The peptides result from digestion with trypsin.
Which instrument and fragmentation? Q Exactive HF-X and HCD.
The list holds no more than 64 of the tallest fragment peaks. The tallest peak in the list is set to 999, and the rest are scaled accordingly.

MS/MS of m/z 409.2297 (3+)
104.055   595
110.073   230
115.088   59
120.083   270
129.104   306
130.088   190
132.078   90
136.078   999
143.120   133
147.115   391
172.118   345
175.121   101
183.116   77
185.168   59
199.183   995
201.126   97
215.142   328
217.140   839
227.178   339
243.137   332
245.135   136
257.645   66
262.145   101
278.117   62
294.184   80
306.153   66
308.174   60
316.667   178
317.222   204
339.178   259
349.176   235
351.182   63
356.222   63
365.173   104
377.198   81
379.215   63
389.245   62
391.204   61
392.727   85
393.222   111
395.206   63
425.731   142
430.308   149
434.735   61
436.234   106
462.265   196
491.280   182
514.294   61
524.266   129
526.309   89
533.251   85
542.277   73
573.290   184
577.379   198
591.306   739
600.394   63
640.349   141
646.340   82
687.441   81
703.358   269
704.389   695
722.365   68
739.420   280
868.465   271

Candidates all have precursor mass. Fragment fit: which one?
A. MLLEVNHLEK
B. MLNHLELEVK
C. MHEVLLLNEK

A, that is, MLLEVNHLEK.

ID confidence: 0.99
Explained peaks: 104.055: immonium M | 110.073: immonium H | 129.104: y1-H2O | 130.088: y1-NH3 | 147.115: y1 | 217.140: a2 | 245.135: b2 | 351.182: internal VNH | 389.245: y3 | 425.731: y7-H2O++ | 434.735: y7++ | 491.280: y8++ | 526.309: y4 | 640.349: y5 | 739.420: y6 | 868.465: y7
Probable second peptide in the scan: ILELSDK [z=2] - 227.178: b2 | 262.145: y2 | 349.176: y3 | 356.222: b3 | 462.265: y4 | 591.306: y5 | 704.389: y6